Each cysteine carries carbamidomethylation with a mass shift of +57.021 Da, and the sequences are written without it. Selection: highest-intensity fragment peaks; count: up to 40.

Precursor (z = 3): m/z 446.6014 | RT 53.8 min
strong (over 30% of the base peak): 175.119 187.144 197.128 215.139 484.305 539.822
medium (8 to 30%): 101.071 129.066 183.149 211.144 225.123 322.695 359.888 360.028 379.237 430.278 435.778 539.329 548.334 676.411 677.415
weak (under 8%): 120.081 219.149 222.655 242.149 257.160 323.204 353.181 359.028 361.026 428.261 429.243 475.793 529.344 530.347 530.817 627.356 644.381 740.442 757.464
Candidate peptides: {"EIQPLLAELRR": "99%"}
Mods: none; Chemical formula: C59H104N18O17; Calculated mass: 1336.7827 Da; Backbone bonds with an ion: 7 of 10; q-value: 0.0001; Order not shown by the fragments: E1-I2, A7-E8, L9-R10
Fragment annotation: y1 (175.119), y3^2 (222.655), y5 (644.381), y5^2 (322.695), y6 (757.464), y6^2 (379.237), y7^2 (435.778), y8^2 (484.305), y8^3 (323.204), y9^2 (548.334), y5-NH3 (627.356), y6-NH3 (740.442), y8-NH3^2 (475.793), y9-H2O^2 (539.329), y9-NH3^2 (539.822), b2-H2O (225.123), b3-H2O (353.181), a2 (215.139), internal PL-CO (183.149), internal PL (211.144), internal IQ (242.149), Imm-Q (101.071)

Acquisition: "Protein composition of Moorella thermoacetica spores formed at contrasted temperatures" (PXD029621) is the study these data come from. Organism of origin: Moorella thermoacetica ATCC 39073. Recorded for this sample: strain: ATCC 39073; material: spores; treatment: sporulation at 55 °C; medium: meat liver agar; extract: total spore protein extract. Digestion was done with trypsin. Acquired on Exactive Plus with HCD.